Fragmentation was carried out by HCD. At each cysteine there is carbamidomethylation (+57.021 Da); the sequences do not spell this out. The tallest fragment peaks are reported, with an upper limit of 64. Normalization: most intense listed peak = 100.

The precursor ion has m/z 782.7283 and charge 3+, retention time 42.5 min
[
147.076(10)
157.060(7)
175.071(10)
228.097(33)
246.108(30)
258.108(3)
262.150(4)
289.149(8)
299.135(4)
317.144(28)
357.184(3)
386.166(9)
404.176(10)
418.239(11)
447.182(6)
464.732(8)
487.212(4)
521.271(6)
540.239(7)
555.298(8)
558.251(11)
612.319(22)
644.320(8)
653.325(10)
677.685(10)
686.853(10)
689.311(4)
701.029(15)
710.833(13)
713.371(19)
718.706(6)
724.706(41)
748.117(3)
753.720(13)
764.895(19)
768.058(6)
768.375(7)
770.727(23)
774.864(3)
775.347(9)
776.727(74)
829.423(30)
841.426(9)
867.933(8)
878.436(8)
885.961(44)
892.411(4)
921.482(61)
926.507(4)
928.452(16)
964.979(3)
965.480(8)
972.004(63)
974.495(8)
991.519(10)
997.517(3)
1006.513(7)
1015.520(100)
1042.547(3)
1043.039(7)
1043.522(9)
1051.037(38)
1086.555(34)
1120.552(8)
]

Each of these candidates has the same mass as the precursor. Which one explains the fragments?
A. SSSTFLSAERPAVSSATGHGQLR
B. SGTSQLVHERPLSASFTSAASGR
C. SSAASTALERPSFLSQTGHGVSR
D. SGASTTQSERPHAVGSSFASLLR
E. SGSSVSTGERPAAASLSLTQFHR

Candidate C.

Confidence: 99%
Identified fragments: 1015.52 = y19++, 776.73 = p-H2O+++, 972.00 = y18++, 921.48 = y17++, 885.96 = y16++, 724.71 = y21+++, 1051.04 = y20++, 228.10 = b3-H2O, 246.11 = b3, 829.42 = y15++, 317.14 = b4, 612.32 = y6, 764.90 = y14++, 713.37 = y7, 928.45 = y9, 701.03 = y20+++, 753.72 = y22+++, 558.25 = b7-H2O, 418.24 = y4, 175.07 = b2, 686.85 = y13++, 404.18 = b5, 147.08 = a2, 653.33 = b13++, 386.17 = b5-H2O, 841.43 = y8, 555.30 = y5, 974.50 = b10, 289.15 = a4, 464.73 = y9++, 965.48 = b19++ isotope, 867.93 = b17++, 644.32 = b13-H2O++, 157.06 = b2-H2O, 1006.51 = y19-H2O++, 521.27 = y10++, 299.14 = b4-H2O, 487.21 = b6-H2O, 262.15 = y2, 964.98 = b19++, 357.18 = y7++